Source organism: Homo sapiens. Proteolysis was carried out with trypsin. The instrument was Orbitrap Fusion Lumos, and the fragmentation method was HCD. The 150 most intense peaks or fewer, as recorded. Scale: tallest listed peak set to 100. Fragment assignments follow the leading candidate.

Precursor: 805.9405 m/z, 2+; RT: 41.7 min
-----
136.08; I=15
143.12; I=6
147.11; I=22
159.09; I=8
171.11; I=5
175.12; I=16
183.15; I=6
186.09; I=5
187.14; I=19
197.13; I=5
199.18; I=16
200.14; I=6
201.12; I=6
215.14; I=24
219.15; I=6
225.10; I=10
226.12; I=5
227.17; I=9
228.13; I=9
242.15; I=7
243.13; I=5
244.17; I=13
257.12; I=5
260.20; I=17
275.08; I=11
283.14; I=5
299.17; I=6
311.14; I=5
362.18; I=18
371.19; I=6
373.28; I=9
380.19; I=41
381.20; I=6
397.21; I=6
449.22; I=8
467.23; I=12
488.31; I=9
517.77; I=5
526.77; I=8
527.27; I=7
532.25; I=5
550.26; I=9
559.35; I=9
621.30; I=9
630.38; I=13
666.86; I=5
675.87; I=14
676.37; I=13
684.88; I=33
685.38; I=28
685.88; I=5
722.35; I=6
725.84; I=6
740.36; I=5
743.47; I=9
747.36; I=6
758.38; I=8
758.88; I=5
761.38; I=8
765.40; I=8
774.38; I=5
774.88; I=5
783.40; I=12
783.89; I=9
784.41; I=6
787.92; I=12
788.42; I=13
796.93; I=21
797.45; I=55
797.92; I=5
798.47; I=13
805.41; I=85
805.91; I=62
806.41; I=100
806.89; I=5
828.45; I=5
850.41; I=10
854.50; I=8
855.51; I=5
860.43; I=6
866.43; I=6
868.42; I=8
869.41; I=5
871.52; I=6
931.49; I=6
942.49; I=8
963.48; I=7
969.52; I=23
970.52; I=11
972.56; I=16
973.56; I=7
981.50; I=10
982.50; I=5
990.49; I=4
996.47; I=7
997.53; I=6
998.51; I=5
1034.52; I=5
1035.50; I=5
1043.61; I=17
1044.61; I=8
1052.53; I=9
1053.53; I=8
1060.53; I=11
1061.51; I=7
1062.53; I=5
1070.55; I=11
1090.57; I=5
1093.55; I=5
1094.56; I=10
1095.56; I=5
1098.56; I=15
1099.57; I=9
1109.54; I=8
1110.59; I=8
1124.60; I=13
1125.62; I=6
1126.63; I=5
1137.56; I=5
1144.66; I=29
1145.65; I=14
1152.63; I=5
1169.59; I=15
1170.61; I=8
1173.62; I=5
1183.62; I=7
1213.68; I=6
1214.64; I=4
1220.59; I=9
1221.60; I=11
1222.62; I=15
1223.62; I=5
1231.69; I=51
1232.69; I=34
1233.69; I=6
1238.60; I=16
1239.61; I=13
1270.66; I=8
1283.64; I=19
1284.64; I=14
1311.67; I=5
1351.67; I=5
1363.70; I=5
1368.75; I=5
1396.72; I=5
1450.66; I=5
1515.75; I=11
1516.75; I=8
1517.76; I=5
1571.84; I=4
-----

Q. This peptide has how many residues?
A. 15 residues in total.

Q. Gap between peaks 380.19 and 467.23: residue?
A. A residue mass of 87.03, that of serine (S), matches the observed gap of 87.04.

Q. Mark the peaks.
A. 147.11 -> y1 +K | 260.20 -> y2 +L | 373.28 -> y3 +L | 488.31 -> y4 +D | 559.35 -> y5 +A | 630.38 -> y6 +A | 743.47 -> y7 +L | 871.52 -> y8 +Q | 972.56 -> y9 +T | 1043.61 -> y10 +A | 1144.66 -> y11 +T | 1231.69 -> y12 +S | 1368.75 -> y13 +H | 684.88 -> y13^2 | 243.13 -> b2 +EL | 380.19 -> b3 +H | 467.23 -> b4 +S | 740.36 -> b7 +TAT | 868.42 -> b8 +Q | 981.50 -> b9 +L | 1052.53 -> b10 +A | 526.77 -> b10^2 | 1238.60 -> b12 +AD | 1351.67 -> b13 +L | 854.50 -> y8-NH3 | 1213.68 -> y12-H2O | 675.87 -> y13-H2O^2 | 362.18 -> b3-H2O | 449.22 -> b4-H2O | 550.26 -> b5-H2O | 621.30 -> b6-H2O | 722.35 -> b7-H2O | 850.41 -> b8-H2O | 963.48 -> b9-H2O | 1034.52 -> b10-H2O | 1035.50 -> b10-NH3 | 517.77 -> b10-H2O^2 | 1220.59 -> b12-H2O | 215.14 -> a2 | 796.93 -> precursor-H2O^2 | 199.18 -> internal-LL-CO | 225.10 -> internal-HS | 227.17 -> internal-LL | 242.15 -> internal-QL | 371.19 -> internal-LAAD | 381.20 -> b3 iso1 | 527.27 -> b10^2 iso1 | 676.37 -> y13-H2O^2 iso1 | 685.38 -> y13^2 iso1 | 685.88 -> y13^2 iso2 | 982.50 -> b9 iso1 | 1044.61 -> y10 iso1 | 1053.53 -> b10 iso1 | 1145.65 -> y11 iso1 | 1232.69 -> y12 iso1 | 1233.69 -> y12 iso2 | 1239.61 -> b12 iso1

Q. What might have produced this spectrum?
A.
  ELHSTATQLAADLLK - confident

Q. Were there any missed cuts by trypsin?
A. No site was missed.

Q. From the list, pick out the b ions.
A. b2, b3, b4, b7, b8, b9, b10, b12 and b13.